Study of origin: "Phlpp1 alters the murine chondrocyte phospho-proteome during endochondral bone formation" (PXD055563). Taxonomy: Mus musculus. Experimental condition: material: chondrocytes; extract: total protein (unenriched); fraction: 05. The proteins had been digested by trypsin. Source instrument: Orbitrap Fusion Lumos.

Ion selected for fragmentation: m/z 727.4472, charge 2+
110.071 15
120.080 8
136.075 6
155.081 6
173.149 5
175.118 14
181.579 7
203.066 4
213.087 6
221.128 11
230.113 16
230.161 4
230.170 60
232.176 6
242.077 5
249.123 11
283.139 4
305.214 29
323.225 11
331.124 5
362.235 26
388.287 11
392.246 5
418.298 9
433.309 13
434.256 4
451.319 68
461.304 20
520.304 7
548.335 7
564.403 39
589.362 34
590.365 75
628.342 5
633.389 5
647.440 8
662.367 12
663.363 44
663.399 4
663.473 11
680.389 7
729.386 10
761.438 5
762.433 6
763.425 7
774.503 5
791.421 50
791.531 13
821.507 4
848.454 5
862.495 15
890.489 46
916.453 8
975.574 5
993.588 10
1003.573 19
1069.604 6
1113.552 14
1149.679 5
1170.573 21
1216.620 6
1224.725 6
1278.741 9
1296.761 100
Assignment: (+304.21)-GVSDQVLK(+304.21) 99%
Calculated monoisotopic mass: 1452.8797 Da; Precursor error: +0.1 ppm; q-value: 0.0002; Protein: ATP-binding cassette sub-family D member 3 (Abcd3, Q91VT3); Residues: 536-543; Protein's organism: Mus musculus; Measured neutral mass: 1452.880 Da; Stretches of unproven order: none
Identified fragments: 451.319 is y1+, 564.403 is y2+, 663.473 is y3+, 791.531 is y4+, 993.588 is y6+, 362.235 is b1+, 461.304 is b2+, 548.335 is b3+, 663.363 is b4+, 791.421 is b5+, 890.489 is b6+, 1003.573 is b7+, 774.503 is y4-NH3+, 975.574 is y6-H2O+, 433.309 is a2+, 763.425 is a5+, 862.495 is a6+, 331.124 is internal SDQ, 305.214 is intact tag